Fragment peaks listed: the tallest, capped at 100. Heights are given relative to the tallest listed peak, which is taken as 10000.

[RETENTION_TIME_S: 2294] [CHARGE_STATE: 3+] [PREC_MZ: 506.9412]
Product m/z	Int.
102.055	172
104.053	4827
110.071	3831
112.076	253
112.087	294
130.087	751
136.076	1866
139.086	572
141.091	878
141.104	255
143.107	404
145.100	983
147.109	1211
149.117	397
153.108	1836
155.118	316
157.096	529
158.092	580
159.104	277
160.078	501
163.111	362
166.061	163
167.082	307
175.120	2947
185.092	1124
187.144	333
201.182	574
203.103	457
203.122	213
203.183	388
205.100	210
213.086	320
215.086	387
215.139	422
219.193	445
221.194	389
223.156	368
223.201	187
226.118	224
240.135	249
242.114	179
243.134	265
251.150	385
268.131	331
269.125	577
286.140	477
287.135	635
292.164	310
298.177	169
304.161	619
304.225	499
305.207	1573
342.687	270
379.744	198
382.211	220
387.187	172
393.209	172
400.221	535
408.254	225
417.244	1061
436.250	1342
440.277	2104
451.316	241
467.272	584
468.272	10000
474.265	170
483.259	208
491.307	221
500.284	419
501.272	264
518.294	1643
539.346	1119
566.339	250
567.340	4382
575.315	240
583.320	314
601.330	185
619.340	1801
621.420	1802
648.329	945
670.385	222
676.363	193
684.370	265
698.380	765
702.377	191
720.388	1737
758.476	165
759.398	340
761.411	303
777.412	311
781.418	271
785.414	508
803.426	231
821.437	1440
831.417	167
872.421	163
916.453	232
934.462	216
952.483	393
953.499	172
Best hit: (+304.21)-YVMTTTTLER
Confidence: confident
Formula: C59[13C]7H111N16[15N]O21S
Calculated mass: 1517.8066 Da
Mass error: -3.2 ppm
Bonds covered: 9 of 9
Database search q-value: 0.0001
Precursor neutral mass: 1517.802 Da
Residues the ladder does not order: none
Marked peaks: immonium E at 102.055; immonium M at 104.053; immonium R-NH3 at 112.087; immonium Y at 136.076; y1-NH3+ at 158.092; y1+ at 175.120; internal TT-H2O at 185.092; internal TL-CO at 187.144; internal TT at 203.103; internal TL at 215.139; internal LE at 243.134; y2-NH3+ at 287.135; y2+ at 304.161; y3-NH3+ at 400.221; y3+ at 417.244; a1+ at 440.277; b1+ at 468.272; y4-H2O+ at 500.284; prec-NH3+++ at 501.272; y4+ at 518.294; a2+ at 539.346; b2+ at 567.340; y5-H2O+ at 601.330; y5+ at 619.340; a3+ at 670.385; b3+ at 698.380; y6-H2O+ at 702.377; y6+ at 720.388; b4-H2O+ at 781.418; y7-H2O+ at 803.426; y7+ at 821.437; y8-H2O+ at 934.462; y8+ at 952.483

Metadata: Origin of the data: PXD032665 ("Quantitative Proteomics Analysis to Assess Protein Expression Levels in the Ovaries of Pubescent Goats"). Material from Capra hircus was analysed. Digestion of the proteins employed trypsin. Recorded on Q Exactive HF.